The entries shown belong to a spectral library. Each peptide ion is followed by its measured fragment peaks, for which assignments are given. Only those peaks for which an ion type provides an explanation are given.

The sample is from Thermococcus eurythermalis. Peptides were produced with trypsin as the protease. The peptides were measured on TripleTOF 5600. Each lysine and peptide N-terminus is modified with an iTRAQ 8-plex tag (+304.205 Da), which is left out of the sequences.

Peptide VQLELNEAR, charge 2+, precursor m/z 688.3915
<peaks>
- 158.095;32 y1-NH3
- 175.119;88 y1
- 229.125;32 y2-NH3
- 246.156;216 y2
- 305.212;96 tag ion
- 376.285;67 a1
- 404.283;200 b1
- 532.337;109 b2
- 602.334;93 y5
- 645.411;38 b3
- 731.372;79 y6
- 746.472;32 a4
- 774.465;120 b4
- 844.445;154 y7
- 955.502;61 y8-NH3
- 972.499;283 y8
- 1130.640;64 b7
- 1375.787;999 p
</peaks>
How sure: 99%

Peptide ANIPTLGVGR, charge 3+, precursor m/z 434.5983
<peaks>
- 112.085;25 immonium R-NH3
- 129.101;48 internal-GV-CO
- 157.095;38 internal-GV
- 158.091;84 y1-NH3
- 171.111;105 internal-LG
- 175.118;156 y1
- 181.096;68 internal-PT-H2O
- 187.143;43 internal-TL-CO
- 197.126;30 internal-TL-H2O
- 199.109;76 internal-PT
- 215.113;151 y2-NH3
- 215.140;34 internal-TL
- 232.138;52 y2
- 272.161;56 internal-TLG
- 305.210;66 tag ion
- 314.180;34 y3-NH3
- 348.250;56 a1
- 369.214;49 internal-PTLG
- 371.203;52 y4-NH3
- 376.246;443 b1
- 388.230;245 y4
- 462.293;140 a2
- 484.295;26 y5-NH3
- 490.289;999 b2
- 501.313;214 y5
- 575.377;72 a3
- 602.361;380 y6
- 603.373;73 b3
- 681.404;130 y7-H2O
- 682.383;42 y7-NH3
- 699.415;448 y7
</peaks>
How sure: 99%

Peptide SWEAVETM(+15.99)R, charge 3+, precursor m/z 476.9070
<peaks>
- 158.090;472 y1-NH3
- 159.090;609 immonium W
- 175.117;999 y1
- 359.199;426 y3-CH4SO
- 392.238;852 b1
- 423.197;261 y3
- 550.325;229 a2
- 552.234;315 y4
- 578.319;267 b2
- 707.370;340 b3
- 778.414;313 b4
</peaks>
How sure: 99%